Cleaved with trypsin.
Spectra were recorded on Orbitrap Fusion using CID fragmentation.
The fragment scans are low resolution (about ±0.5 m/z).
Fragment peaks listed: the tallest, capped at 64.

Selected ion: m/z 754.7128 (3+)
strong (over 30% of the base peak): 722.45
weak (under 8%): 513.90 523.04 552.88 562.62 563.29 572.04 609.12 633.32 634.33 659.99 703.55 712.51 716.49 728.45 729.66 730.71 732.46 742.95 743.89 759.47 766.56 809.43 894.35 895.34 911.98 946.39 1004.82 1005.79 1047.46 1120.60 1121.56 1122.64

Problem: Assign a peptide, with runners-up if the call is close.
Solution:
#1 [+229.1629]-LSTFMPVDERGS[+79.9663]QEK[+229.1629] (near certain)

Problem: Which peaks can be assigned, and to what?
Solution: {"722.45": "parent-H3PO4^3", "766.56": "b12-H3PO4^2", "1120.60": "b8", "1121.56": "b8 iso1"}

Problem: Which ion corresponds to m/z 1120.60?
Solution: mz=1120.60; ion=b8; description=the first 8 residues (LSTFMPVD), charge 1+

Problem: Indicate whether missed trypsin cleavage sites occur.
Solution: 1, C-terminal to R10.